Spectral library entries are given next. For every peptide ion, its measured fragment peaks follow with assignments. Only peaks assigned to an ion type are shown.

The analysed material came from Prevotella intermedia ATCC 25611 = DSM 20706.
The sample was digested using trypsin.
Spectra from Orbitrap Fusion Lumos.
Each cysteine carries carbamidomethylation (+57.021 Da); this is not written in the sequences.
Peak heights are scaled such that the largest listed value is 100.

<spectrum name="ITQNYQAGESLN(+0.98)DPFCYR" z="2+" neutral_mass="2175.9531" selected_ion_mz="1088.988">
<mz>120.0806 136.0755 175.1188 197.1289 230.1135 243.1094 250.1189 278.1139 325.1878 338.1822 344.1566 406.1713 457.2417 498.2134 507.2208 620.3038 742.3348 857.3614 972.3920 1085.4739 1172.5109 1173.5143 1358.5787 1359.5709 1429.6167 1540.6448 1557.6672 1558.6726</mz>
<y>7 10 7 4 7 7 8 7 7 5 8 7 6 8 4 8 100 29 11 5 10 10 16 16 17 8 8 12</y>
<ion>"imm F" "imm Y" "y_1" "b_2-H2O" "TQ internal" "QN internal" "NY-CO internal" "NY internal" "b_3-H2O" "y_2" "TQN internal" "QNY internal" "b_4" "y_3" "TQNY internal" "b_5" "y_5" "y_6" "y_7" "y_8" "y_9" "y_9+i" "y_11" "y_11+i" "y_12" "y_13-NH3" "y_13" "y_13+i"</ion>
</spectrum>
P(correct): 99%

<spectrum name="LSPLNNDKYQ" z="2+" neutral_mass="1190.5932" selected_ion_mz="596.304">
<mz>86.0962 130.0498 136.0756 147.0764 173.1285 183.1493 185.0921 201.1235 211.1442 229.0935 244.1295 280.1659 298.1764 310.1401 325.1875 344.1205 358.1720 438.2355 439.2323 447.7202 472.2151 487.2411 487.7339 496.2464 521.2360 539.7629 553.2627 554.2585 667.3053 682.3530 764.3243 781.3479 877.4054 894.4316 974.4596 991.4839 1045.5314 1078.5145</mz>
<y>12 7 7 23 14 41 3 12 19 4 2 5 3 12 9 5 3 10 3 3 6 2 13 100 3 8 8 12 10 8 7 52 4 23 3 18 3 3</y>
<ion>"imm L/I" "y_1-NH3" "imm Y" "y_1" "a_2" "PL-CO internal" "SP internal" "b_2" "PL internal" "NN internal" "DK internal" "b_3-H2O" "b_3" "y_2" "PLN internal" "NND internal" "NDK internal" "y_3" "PLNN internal" "y_7²⁺" "NNDK internal" "y_8-H2O²⁺" "y_8-NH3²⁺" "y_8²⁺" "NDKY internal" "y_9²⁺" "y_4" "PLNND internal" "y_5" "PLNNDK internal" "y_6-NH3" "y_6" "y_7-NH3" "y_7" "y_8-NH3" "y_8" "b_9" "y_9"</ion>
</spectrum>
P(correct): 99%

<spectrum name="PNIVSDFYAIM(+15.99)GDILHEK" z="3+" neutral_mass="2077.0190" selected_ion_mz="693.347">
<mz>120.0807 129.1019 136.0755 212.1030 228.1345 258.1455 325.1876 413.2147 447.7387 471.2246 479.7379 526.2993 536.2803 626.3185 773.3813 811.4321 894.4691 936.4484 958.4651 1071.5507 1142.5825</mz>
<y>30 10 100 47 16 15 37 27 18 12 19 15 19 24 57 54 45 15 79 25 20</y>
<ion>"imm F" "y_1-H2O" "imm Y" "b_2" "NI internal" "y_2-H2O" "b_3" "y_3" "y_8-CH4SO²⁺" "y_8-NH3²⁺" "y_8²⁺" "y_4" "y_9²⁺" "b_6" "b_7" "y_7" "y_8-CH4SO" "b_8" "y_8" "y_9" "y_10"</ion>
</spectrum>
P(correct): 99%